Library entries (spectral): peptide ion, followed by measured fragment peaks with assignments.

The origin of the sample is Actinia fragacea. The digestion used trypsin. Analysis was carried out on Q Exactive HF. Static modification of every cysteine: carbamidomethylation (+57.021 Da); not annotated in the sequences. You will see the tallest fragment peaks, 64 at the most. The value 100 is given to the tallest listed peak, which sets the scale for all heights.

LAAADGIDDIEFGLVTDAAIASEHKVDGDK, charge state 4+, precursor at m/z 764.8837
102.055 18 imm(E)
120.081 100 imm(F)
129.102 7 y1-H2O
136.075 12
143.117 13 GI-CO internal
147.112 9 y1
157.133 15 a2
159.091 12
171.112 11 GI internal
185.128 23 b2
201.122 9 VT internal
215.138 9
217.136 8
233.164 7
242.149 9
245.131 10
256.165 12 b3
258.108 10 AAD internal
267.148 23
288.118 9 TDA internal
295.143 30
318.181 11 FGL internal
319.161 18 y3
357.174 7 ADGI internal
359.154 13 TDAA internal
434.186 10 y4
499.249 8 b6
612.331 11 b7
634.277 8
635.321 9 y12²⁺
670.841 16 y13²⁺
689.343 10
728.354 23 y14²⁺
778.877 83 y15²⁺
781.343 33
788.415 7
798.408 11 y7
805.417 11
819.407 8 y16-H2O²⁺
828.412 54 y16²⁺
842.385 42 b9
880.411 14
884.954 11 y17²⁺
885.457 15 y17²⁺ 13C
913.463 50 y18²⁺
955.467 11 b10
986.997 27 y19²⁺
995.438 37
1014.478 20 y9
1021.489 8
1043.016 7
1051.520 17 y20²⁺
1073.527 8
1084.508 20 b11
1085.518 49 y10
1123.494 27
1130.551 9
1131.549 11
1198.602 18 y11
1236.582 26
1269.638 12 y12
1288.602 12 b13
1340.678 8 y13
1556.746 11 y15
P(correct): 0.99

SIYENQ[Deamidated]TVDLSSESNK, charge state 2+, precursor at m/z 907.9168
105.463 8
129.102 35 y1-H2O
136.075 62 imm(Y)
140.047 10
147.112 13 y1
147.597 8
173.128 65 a2
185.164 9
185.633 7
186.123 11
194.563 8
201.122 46 b2
214.118 100
219.888 10
242.301 9
244.092 22 EN internal
256.336 9
265.117 13 YE-CO internal
293.112 27 YE internal
298.903 7
313.185 62
348.186 12 y3
364.185 15 b3
407.154 13 YEN internal
477.227 9 y4
480.072 9
492.299 10
496.257 8
554.330 9
564.260 16 y5
575.763 9
611.344 10
643.780 9
651.291 32 y6
699.117 9
725.392 11
729.848 12
764.374 16 y7
789.396 13
879.403 54 y8
893.479 37
894.482 49
951.948 10
978.465 30 y9
1041.558 14
1079.516 55 y10
1173.191 9
1177.537 16
1208.558 21 y11
1282.645 19
1283.646 32
1322.593 37 y12
1355.636 11
1396.731 11
1433.638 10 y13-H2O
1451.632 19 y13
1458.669 12
1614.699 11 y14
1756.124 9
P(correct): 0.90
Alternative assignments: SIYEN[Deamidated]QTVDLSSESNK (prob. 0.05)